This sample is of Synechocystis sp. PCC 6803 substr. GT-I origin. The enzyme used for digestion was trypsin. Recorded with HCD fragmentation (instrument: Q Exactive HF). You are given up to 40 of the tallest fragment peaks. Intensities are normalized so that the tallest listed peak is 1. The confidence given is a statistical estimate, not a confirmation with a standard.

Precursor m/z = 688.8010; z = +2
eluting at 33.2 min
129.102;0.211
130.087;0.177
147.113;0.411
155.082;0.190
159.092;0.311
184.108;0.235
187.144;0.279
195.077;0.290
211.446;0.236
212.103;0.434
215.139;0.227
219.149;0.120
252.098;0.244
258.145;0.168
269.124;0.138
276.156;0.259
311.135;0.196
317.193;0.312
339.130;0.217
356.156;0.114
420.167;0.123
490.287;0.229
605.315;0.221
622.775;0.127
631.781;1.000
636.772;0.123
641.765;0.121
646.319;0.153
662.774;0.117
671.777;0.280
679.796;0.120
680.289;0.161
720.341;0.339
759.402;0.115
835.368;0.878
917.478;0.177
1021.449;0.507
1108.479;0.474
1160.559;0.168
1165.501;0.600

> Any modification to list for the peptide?
The answer is no.

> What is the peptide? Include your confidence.
NPGSWDDDTLEK [99%]

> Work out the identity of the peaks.
129.102 y1-H2O, 130.087 y1-NH3, 147.113 y1, 155.082 PG internal, 159.092 Imm-W, 184.108 a2, 187.144 TL-CO internal, 195.077 b2-NH3, 212.103 b2, 215.139 TL internal, 252.098 b3-NH3, 258.145 y2-H2O, 269.124 b3, 276.156 y2, 339.130 b4-NH3, 356.156 b4, 490.287 y4, 605.315 y5, 622.775 y11-H2O^2, 631.781 y11^2, 679.796 precursor-H2O^2, 680.289 precursor-NH3^2, 720.341 y6, 835.368 y7, 1021.449 y8, 1108.479 y9, 1165.501 y10

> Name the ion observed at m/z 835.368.
Assignment for m/z 835.368: y7, i.e. the last 7 residues (DDDTLEK), charge 1+.

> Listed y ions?
y1, y2, y4, y5, y6, y7, y8, y9, y10 and y11.

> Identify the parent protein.
Magnesium-chelatase subunit ChlD (chlD, P72772), residues 77 to 88.

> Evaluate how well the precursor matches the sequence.
Since the calculated m/z is 688.8019, the error works out to -1.3 ppm.